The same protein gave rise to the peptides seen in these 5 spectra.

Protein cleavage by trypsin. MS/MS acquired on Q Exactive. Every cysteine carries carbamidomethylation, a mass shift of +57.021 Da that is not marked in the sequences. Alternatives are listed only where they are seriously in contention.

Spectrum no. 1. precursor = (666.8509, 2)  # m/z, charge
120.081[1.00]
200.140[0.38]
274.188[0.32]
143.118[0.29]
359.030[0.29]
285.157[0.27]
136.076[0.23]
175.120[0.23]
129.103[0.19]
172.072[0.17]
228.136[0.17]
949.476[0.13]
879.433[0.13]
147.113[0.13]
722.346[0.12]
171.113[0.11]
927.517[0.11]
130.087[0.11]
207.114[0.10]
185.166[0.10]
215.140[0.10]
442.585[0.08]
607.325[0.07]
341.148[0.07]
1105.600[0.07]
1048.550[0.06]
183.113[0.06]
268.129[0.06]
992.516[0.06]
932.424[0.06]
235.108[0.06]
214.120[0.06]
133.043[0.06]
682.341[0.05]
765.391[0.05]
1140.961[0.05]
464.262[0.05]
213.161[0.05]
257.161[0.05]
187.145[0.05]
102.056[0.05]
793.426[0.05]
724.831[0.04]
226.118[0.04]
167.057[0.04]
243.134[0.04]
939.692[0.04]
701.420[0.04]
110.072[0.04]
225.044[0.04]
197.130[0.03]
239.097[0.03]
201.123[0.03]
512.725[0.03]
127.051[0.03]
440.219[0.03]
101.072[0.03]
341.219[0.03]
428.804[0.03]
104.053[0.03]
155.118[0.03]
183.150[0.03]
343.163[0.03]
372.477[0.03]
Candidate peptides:
1) NGLVNIDFADVR | 0.99
Interpreted peaks:
  120.081 F immonium
  172.072 b2
  175.120 y1
  257.161 a3
  268.129 b3-NH3
  274.188 y2
  285.157 b3
  343.163 internal NID
  607.325 y5
  722.346 y6
  949.476 y8
  1048.550 y9

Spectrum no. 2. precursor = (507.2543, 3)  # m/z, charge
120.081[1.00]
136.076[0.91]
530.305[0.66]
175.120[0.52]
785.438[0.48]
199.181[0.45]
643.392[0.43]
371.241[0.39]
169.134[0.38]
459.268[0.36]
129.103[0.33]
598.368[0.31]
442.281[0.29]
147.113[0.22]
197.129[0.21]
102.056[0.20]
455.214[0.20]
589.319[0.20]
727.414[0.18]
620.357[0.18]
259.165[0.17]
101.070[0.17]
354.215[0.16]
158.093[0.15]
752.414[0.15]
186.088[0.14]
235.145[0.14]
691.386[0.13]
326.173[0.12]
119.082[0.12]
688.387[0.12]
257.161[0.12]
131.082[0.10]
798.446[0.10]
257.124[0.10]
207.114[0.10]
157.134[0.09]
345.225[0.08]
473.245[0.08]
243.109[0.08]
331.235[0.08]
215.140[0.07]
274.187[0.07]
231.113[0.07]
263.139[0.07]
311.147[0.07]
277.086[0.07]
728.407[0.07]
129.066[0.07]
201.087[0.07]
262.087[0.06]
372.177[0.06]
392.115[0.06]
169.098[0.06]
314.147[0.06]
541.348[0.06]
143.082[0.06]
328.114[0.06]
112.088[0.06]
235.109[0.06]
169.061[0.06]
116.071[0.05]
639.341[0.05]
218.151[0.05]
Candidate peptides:
1) AAM(ox)EDTEIIANAVR | 0.99
Interpreted peaks:
  102.056 E immonium
  112.088 R-NH3 immonium
  143.082 b2
  158.093 y1-NH3
  175.120 y1
  257.124 internal ANA
  257.161 y2-NH3
  274.187 y2
  345.225 y3
  392.115 internal M(ox)ED
  459.268 y4
  530.305 y5
  643.392 y6
Another precursor seems to contribute: VYANQFAEGVAPVR (3+), giving b2 263.139, y3 371.241, y4 442.281, y5 541.348, y6 598.368, y7 727.414, y8 798.446

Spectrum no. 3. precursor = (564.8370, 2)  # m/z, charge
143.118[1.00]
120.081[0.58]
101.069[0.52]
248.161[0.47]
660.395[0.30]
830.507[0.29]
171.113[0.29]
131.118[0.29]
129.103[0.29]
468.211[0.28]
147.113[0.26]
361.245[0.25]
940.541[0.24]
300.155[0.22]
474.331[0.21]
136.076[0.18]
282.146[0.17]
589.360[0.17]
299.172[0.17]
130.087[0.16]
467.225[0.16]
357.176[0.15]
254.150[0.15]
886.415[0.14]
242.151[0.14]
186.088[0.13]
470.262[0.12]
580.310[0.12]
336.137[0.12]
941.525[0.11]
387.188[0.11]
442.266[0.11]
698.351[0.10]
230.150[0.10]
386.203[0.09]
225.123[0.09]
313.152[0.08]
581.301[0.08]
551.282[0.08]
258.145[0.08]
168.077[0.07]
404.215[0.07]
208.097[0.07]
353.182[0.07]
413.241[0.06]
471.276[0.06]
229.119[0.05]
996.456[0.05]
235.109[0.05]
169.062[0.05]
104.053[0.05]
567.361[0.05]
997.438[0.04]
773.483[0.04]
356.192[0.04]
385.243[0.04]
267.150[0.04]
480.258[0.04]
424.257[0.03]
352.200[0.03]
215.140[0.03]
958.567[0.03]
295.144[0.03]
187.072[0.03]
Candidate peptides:
1) AVQGIADIITK | 0.99
Interpreted peaks:
  129.103 y1-H2O
  130.087 y1-NH3
  143.118 a2
  147.113 y1
  171.113 b2
  186.088 internal QG
  187.072 internal AD
  215.140 internal IT
  229.119 internal DI
  230.150 y2-H2O
  248.161 y2
  282.146 b3-NH3
  299.172 b3
  300.155 internal IAD
  356.192 b4
  357.176 internal GIAD
  361.245 y3
  413.241 internal IADI
  471.276 y9-NH3 2+
  474.331 y4
  589.360 y5
  660.395 y6
  773.483 y7
  830.507 y8
  940.541 y9-H2O
  941.525 y9-NH3
  958.567 y9
Another precursor seems to contribute: LQGMFFQEK (2+), giving b2 242.151, y3 404.215, y4 551.282, y5 698.351, y7 886.415

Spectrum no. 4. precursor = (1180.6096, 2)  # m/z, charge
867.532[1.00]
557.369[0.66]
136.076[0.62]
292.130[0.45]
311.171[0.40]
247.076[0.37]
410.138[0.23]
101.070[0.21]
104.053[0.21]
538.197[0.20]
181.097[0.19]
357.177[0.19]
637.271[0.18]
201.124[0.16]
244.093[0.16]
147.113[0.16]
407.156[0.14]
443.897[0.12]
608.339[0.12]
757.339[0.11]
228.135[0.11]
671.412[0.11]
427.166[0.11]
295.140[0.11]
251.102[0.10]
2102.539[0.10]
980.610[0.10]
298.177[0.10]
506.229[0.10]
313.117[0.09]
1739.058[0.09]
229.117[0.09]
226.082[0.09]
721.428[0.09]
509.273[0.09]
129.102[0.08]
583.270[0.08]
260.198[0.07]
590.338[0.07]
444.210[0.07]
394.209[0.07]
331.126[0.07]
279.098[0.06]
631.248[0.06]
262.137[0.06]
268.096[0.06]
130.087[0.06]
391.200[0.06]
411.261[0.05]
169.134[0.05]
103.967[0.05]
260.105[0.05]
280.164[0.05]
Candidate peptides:
1) MDYQVMQQNELLPVNPTVIK | 0.99
Interpreted peaks:
  101.070 Q immonium
  104.053 M immonium
  129.102 y1-H2O
  130.087 y1-NH3
  136.076 Y immonium
  147.113 y1
  201.124 internal TV
  226.082 internal NE-H2O
  228.135 internal QV
  244.093 internal NE
  247.076 b2
  251.102 internal DY-CO
  260.105 internal MQ
  260.198 y2
  279.098 internal DY
  280.164 internal PTV-H2O
  292.130 internal YQ
  298.177 internal PTV
  311.171 internal PVN
  357.177 internal NEL
  391.200 internal YQV
  407.156 internal DYQ
  410.138 b3
  411.261 internal PTVI
  506.229 internal DYQV
  509.273 internal PVNPT
  538.197 b4
  557.369 y5
  608.339 internal PVNPTV
  637.271 b5
  671.412 y6
  867.532 y8
  980.610 y9

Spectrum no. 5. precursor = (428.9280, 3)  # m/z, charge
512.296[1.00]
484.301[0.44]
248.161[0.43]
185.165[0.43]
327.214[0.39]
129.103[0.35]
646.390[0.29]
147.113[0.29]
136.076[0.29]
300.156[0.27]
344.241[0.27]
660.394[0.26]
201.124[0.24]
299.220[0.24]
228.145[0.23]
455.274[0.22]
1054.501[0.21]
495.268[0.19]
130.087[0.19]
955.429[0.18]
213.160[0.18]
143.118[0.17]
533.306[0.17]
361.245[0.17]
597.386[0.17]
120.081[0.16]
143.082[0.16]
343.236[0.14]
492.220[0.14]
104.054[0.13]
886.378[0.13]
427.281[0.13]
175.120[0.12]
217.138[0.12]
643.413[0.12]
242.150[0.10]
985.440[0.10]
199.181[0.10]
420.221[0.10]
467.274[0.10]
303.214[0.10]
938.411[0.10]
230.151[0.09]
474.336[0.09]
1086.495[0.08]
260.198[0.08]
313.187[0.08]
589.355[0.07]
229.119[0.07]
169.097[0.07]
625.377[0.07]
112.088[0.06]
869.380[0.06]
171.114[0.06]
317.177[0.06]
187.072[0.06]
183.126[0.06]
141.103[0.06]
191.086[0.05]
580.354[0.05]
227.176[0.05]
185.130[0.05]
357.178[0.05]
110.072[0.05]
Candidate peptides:
1) RAVQGIADIITK | 0.99
Interpreted peaks:
  112.088 R-NH3 immonium
  129.103 y1-H2O
  130.087 y1-NH3
  147.113 y1
  228.145 b2
  230.151 y2-H2O
  242.150 internal GIA
  248.161 y2
  299.220 a3
  300.156 internal IAD
  313.187 b6 2+
  327.214 b3
  343.236 y3-H2O
  357.178 internal GIAD
  361.245 y3
  427.281 a4
  455.274 b4
  474.336 y4
  484.301 a5
  495.268 b5-NH3
  512.296 b5
  589.355 y5
  597.386 a6
  625.377 b6
  660.394 y6

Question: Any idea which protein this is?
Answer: Cell division protein FtsZ (ftsZ, A0AA87NPE4, Treponema medium).

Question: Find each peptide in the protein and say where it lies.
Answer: MDYQVMQQNELLPVNPTVIK (1-20), AAMEDTEIIANAVR (86-99), RAVQGIADIITK (197-208), AVQGIADIITK (198-208), NGLVNIDFADVR (209-220).

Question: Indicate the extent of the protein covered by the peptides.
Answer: 14% (58 of 427 residues).